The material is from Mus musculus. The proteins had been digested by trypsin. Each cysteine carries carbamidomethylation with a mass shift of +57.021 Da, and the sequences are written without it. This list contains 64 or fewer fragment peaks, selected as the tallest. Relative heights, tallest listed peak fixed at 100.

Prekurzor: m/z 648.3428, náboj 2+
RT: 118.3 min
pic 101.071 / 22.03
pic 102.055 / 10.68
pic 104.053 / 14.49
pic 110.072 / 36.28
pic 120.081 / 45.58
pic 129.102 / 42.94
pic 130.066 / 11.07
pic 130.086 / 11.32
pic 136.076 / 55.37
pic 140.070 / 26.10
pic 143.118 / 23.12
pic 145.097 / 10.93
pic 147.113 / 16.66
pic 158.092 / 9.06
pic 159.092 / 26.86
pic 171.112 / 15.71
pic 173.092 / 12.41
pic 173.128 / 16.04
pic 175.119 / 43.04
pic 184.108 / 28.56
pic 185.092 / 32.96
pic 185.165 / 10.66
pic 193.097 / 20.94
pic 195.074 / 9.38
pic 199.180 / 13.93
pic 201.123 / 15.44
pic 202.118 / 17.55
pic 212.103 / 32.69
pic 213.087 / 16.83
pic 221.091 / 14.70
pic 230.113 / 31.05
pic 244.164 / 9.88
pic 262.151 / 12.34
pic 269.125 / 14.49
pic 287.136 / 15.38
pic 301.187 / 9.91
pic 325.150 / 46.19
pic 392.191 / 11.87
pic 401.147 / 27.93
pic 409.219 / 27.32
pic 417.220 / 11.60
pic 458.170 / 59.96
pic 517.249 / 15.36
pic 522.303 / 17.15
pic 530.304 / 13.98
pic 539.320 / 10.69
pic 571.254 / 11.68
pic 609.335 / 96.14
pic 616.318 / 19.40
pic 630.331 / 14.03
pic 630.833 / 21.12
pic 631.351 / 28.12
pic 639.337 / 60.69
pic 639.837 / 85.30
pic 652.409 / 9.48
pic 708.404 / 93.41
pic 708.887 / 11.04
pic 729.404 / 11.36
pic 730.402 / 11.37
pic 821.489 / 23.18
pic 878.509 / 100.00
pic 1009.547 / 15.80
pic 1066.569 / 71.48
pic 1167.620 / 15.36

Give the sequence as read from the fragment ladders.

For precursor m/z 648.3428 and charge 2+: neutral mass 1294.671 Da.

The y ions, taken from the C-terminus, build up from water plus a proton (19.018):
y1 175.119: +156.101 = R
y2 262.151: +87.032 = S
y3 409.219: +147.068 = F
y4 522.303: +113.084 = L/I
y5 609.335: +87.032 = S
y6 708.404: +99.069 = V
y7 821.489: +113.085 = L/I
y8 878.509: +57.020 = G
y9 1009.547: +131.038 = M
y10 1066.569: +57.022 = G
y11 1167.620: +101.051 = T
Final y -> MH+: 128.06 = Q

From a start of one proton (1.007), the b ions read from the N-terminal end:
b2 230.113: +229.106 = tentatively Q + T, order unknown
b3 287.136: +57.023 = G

The peptide QTGMGLVSIFSR is the match, with a theoretical mass of 1294.670 Da. The mass differences alone cannot distinguish L from I.

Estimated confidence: 99%
Peak labels: y8 = 878.509, y5 = 609.335, y6 = 708.404, prec-H2O++ isotope = 639.837, y10 = 1066.569, prec-H2O++ = 639.337, b5-NH3 = 458.170, immonium F = 120.081, y1 = 175.119, b2-H2O = 212.103, b2 = 230.113, b4-NH3 = 401.147, y3 = 409.219, y7 = 821.489, internal GL-CO = 143.118, a1 = 101.071, a2 = 202.118, y4 = 522.303, b2-NH3 = 213.087, internal SI-CO = 173.128, y9 = 1009.547, internal GL = 171.112, internal SI = 201.123, b3 = 287.136, y11 = 1167.620, immonium M = 104.053, b3-H2O = 269.125, y2 = 262.151, y3-NH3 = 392.191, b6-NH3 = 571.254, y1-NH3 = 158.092